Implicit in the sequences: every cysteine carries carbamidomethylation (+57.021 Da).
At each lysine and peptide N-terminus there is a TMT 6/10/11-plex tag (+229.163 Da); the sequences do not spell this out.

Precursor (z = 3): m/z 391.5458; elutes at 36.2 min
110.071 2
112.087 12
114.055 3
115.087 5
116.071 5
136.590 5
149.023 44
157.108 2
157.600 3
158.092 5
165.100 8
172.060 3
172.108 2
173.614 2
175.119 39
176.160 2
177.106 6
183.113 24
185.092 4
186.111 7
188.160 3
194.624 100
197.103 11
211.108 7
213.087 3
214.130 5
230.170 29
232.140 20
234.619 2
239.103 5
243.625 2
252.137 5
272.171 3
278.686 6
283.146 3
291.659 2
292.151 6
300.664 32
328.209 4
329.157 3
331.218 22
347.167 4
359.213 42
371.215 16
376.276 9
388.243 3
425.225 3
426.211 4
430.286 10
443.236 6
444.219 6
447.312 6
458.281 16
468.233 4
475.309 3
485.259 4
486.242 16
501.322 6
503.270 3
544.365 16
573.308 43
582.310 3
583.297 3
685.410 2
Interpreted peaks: 175.12 is y1 +R | 331.22 is y2 +R | 388.24 is y3 +G | 194.62 is y3++ | 503.27 is y4 +D | 252.14 is y4++ | 300.66 is y5++ +P | 359.21 is b1 +E | 458.28 is b2 +V | 573.31 is b3 +D | 157.11 is y1-H2O | 158.09 is y1-NH3 | 157.60 is y2-NH3++ | 371.22 is y3-NH3 | 186.11 is y3-NH3++ | 485.26 is y4-H2O | 486.24 is y4-NH3 | 243.63 is y4-NH3++ | 582.31 is y5-H2O | 583.30 is y5-NH3 | 291.66 is y5-H2O++ | 292.15 is y5-NH3++ | 430.29 is a2 | 185.09 is internal DP-CO | 213.09 is internal DP | 214.13 is internal GR | 329.16 is internal DGR | 426.21 is internal PDGR | 112.09 is Imm-R-NH3 | 230.17 is cleaved tag
Likeliest peptide: EVDPDGRR, probability 99%
Modified residues: only the fixed ones | Theoretical neutral mass: 1171.6148 Da | Intensity explained: 65% | Protein's organism: Homo sapiens | Order not fixed by the main ion series: none

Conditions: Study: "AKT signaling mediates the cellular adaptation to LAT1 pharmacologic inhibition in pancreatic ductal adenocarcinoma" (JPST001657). The biological material was derived from Homo sapiens. Cell lysates digested, labelled with tandem mass tags, phosphopeptides enriched by immobilized metal affinity chromatography (stepwise elution fractions); LC-MS/MS on a Q Exactive with MS2-based TMT quantitation. Experimental condition: strain: MIA PaCa-2; material: cells. The proteins were cleaved with trypsin. Instrument = Q Exactive.